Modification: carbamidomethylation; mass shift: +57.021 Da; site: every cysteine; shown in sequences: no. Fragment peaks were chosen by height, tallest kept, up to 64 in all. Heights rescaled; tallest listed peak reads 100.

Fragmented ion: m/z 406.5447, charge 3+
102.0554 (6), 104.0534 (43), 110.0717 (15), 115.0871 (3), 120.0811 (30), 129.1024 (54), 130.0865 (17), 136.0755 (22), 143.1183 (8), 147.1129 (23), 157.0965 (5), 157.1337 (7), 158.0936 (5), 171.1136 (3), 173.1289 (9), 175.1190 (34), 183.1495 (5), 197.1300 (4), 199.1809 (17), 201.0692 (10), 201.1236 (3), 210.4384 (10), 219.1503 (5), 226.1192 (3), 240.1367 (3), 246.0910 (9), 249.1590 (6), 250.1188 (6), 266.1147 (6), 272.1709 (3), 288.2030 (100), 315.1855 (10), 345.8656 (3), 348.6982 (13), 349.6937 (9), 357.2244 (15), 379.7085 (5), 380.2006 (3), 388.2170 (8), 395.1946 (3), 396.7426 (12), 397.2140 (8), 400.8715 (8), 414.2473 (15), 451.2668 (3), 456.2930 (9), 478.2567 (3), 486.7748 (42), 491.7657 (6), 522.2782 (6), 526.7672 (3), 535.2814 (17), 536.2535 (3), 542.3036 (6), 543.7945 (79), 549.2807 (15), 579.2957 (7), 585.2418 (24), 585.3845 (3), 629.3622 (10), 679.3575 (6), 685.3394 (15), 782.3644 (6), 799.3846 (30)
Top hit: MNYIHRDLR
Estimated probability: 99%
Formula: C52H84N18O14S
Mass error: -1.0 ppm
Cleavages seen: 5 of 8
Measured neutral mass: 1216.612 Da
Peak annotations: [(175.1190, "y1+"), (288.2030, "y2+"), (348.6982, "y5++"), (486.7748, "y7++"), (543.7945, "y8++"), (246.0910, "b2+"), (158.0936, "y1-NH3+"), (542.3036, "y4-NH3+"), (679.3575, "y5-NH3+"), (478.2567, "y7-NH3++"), (535.2814, "y8-NH3++"), (400.8715, "parent-NH3+++"), (522.2782, "internal IHRD"), (104.0534, "immonium M"), (110.0717, "immonium H"), (136.0755, "immonium Y")]

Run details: The analysed material came from Homo sapiens. Sample conditions: material: cultured breast cancer cells. The digestion used trypsin. Fragmentation technique: HCD.